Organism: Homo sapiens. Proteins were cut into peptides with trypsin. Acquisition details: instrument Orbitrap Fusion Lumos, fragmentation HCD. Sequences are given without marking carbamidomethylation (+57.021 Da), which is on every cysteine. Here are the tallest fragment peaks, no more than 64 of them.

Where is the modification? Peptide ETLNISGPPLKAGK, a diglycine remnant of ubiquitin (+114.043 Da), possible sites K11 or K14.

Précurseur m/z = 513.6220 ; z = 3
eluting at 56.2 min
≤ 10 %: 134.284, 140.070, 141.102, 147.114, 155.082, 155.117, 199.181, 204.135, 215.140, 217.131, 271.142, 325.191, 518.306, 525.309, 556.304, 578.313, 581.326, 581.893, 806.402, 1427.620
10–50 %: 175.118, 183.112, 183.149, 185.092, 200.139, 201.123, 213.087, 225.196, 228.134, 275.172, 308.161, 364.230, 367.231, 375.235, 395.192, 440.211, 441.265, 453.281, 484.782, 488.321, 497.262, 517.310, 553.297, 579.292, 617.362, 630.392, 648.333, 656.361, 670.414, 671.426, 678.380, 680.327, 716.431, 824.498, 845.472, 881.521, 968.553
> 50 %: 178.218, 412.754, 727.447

The ion evidence from y1 at 147.114, y2 at 204.135 and y3 at 275.172 matches a modified K11 and not a modification on K14. The site of modification is K11; the peptide is ETLNISGPPLK[GG]AGK.

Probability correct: 99%
Fragment matches: y1 = 147.114, internal-GP = 155.082, internal-IS-H2O = 183.112, internal-LN-CO = 200.139, internal-IS = 201.123, y2 = 204.135, b2-H2O = 213.087, internal-TL = 215.140, internal-LN = 228.134, y3 = 275.172, y6^2+ = 364.230, y7^2+ = 412.754, b4-H2O = 440.211, y8^2+ = 441.265, internal-PLK[GG] = 453.281, y9^2+ = 484.782, y4 = 517.310, b5-H2O = 553.297, y5 = 630.392, y6 = 727.447, y7 = 824.498, y8 = 881.521, y9 = 968.553